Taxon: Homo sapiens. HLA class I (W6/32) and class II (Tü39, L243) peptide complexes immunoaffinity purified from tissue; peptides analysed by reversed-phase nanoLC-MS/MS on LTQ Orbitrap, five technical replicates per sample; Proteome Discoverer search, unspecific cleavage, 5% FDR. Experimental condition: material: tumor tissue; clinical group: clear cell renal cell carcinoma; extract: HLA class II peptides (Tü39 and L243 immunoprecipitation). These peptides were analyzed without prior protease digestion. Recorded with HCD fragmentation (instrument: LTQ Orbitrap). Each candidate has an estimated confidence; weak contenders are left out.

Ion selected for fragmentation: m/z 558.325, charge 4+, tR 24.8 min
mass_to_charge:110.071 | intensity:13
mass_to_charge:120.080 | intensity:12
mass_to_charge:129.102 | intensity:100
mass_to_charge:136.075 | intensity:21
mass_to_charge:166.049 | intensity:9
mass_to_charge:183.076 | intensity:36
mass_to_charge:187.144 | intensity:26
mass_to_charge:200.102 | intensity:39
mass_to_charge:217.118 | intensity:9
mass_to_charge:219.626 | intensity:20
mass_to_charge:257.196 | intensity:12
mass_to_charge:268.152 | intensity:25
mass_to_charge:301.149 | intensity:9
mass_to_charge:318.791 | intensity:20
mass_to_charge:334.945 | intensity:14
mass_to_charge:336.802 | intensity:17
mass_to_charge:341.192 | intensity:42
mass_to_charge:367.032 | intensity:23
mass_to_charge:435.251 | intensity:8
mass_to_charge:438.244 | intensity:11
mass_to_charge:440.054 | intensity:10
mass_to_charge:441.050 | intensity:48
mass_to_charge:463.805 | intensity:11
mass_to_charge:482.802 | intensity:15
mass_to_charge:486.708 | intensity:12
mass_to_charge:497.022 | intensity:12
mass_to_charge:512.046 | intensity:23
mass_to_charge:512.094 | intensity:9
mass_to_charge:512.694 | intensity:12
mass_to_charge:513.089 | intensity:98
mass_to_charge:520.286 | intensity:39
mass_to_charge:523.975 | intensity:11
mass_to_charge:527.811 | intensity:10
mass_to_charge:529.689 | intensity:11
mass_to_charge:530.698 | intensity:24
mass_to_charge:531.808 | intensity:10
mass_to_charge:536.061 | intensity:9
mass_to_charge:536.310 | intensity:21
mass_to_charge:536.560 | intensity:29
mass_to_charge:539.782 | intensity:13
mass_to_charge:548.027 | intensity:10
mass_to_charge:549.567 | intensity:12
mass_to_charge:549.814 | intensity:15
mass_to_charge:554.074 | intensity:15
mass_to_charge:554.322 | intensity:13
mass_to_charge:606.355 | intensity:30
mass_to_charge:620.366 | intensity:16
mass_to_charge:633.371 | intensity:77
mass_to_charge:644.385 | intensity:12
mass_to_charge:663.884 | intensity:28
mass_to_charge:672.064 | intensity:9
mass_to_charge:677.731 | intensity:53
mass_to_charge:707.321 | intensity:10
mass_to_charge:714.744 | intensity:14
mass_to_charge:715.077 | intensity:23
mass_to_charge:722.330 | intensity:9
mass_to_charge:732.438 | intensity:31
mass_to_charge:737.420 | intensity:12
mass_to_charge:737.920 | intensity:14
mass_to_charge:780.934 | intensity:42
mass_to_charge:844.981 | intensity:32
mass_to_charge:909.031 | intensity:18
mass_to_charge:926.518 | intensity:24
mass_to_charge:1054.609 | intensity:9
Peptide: AQTIKKSFSGKKGHVLFRPT (prob. 0.99)
Modified residues: none; Monoisotopic mass: 2229.2746 Da; Explained intensity: 41%; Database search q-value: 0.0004; Protein match: Inter-alpha-trypsin inhibitor heavy chain H1 (ITIH1, P19827); Location: 218-237; Stretches of unproven order: A1-Q2, G10-K11, F17-R18, P19-T20
Peak labels: 217.118 (y2), 520.286 (y4), 633.371 (y5), 732.438 (y6), 435.251 (y7++), 926.518 (y8), 1054.609 (y9), 527.811 (y9++), 620.366 (y11++), 663.884 (y12++), 737.420 (y13++), 780.934 (y14++), 844.981 (y15++), 909.031 (y16++), 606.355 (y16+++), 677.731 (y18+++), 200.102 (b2), 301.149 (b3), 672.064 (b18+++), 183.076 (b2-NH3), 257.196 (int KK), 110.071 (H immonium), 120.080 (F immonium), 737.920 (y13++ isotope)